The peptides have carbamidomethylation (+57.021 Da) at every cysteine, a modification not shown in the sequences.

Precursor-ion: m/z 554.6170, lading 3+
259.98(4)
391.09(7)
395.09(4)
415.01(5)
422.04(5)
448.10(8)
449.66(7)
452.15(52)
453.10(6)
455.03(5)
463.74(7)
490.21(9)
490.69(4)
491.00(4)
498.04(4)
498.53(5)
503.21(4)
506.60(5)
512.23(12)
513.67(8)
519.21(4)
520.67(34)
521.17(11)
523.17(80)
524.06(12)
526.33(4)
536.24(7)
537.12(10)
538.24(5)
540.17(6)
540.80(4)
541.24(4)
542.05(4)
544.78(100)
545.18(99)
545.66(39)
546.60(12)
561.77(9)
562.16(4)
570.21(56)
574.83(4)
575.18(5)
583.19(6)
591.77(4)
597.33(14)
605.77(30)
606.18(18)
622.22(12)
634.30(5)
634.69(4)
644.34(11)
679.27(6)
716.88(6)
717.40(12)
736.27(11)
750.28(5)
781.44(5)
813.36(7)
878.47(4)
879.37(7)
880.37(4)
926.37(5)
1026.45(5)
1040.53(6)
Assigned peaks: 395.09 -> y3 | 452.15 -> y4 | 523.17 -> y5 | 622.22 -> y6 | 736.27 -> y7 | 813.36 -> b7 | 926.37 -> b8 | 463.74 -> b8^2 | 1040.53 -> b9 | 520.67 -> b9^2 | 570.21 -> b10^2 | 605.77 -> b11^2 | 634.30 -> b12^2 | 512.23 -> b9-NH3^2 or b9-H2O^2 | 561.77 -> b10-NH3^2 or b10-H2O^2 | 453.10 -> y4 iso1 | 524.06 -> y5 iso1
Best match: LGQHDVYLNVAGGYR
Probability: 99%
Could also be: none
Modified residues: none; Formula: C74H112N22O22; Share of listed intensity explained: 40%; Backbone bonds with an ion: 6 of 14; Neutral mass: 1660.829 Da

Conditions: The sample was taken from Rhizobium cf. leguminosarum. Whole-cell lysates in SDS buffer, acetone precipitation, urea/thiourea resuspension, TCEP reduction, chloroacetamide alkylation, overnight trypsin digestion, C18 StageTip cleanup; label-free DDA on LTQ Orbitrap Elite. Conditions of this sample: material: whole cell lysate; treatment: sulfoquinovose. Cleavage enzyme: trypsin. The fragmentation method was CID, and the measurements were made on LTQ Orbitrap Elite. The fragment scans are low resolution (about ±0.5 m/z).